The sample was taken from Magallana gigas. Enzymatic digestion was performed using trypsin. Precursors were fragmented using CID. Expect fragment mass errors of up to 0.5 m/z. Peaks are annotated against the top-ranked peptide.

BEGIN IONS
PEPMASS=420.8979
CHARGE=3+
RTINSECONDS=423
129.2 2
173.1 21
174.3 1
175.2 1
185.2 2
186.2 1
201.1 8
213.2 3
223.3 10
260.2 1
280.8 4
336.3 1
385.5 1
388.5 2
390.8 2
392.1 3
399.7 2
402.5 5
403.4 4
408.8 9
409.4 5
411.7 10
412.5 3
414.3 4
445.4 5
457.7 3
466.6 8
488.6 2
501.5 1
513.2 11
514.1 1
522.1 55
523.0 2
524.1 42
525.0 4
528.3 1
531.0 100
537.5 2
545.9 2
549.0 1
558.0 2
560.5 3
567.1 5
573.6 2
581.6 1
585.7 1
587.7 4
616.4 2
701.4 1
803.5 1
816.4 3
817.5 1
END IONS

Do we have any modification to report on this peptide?
No modifications to list.

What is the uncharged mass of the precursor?
1259.672 Da, from (m/z − 1.00728) × 3.

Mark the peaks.
445.4 y(4) | 223.3 y(4)++ | 560.5 y(5) +D | 280.8 y(5)++ | 402.5 y(7)++ +NE | 466.6 y(8)++ +K | 531.0 y(9)++ +E | 587.7 y(10)++ +L | 392.1 y(10)+++ | 201.1 b(2) +SL | 816.4 b(7) | 408.8 b(7)++ | 522.1 y(9)-H2O++ | 173.1 a(2) | 817.5 b(7) iso1

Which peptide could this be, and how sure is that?
SLEKNEDGKLK, almost certain, 99%

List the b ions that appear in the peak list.
b2 and b7.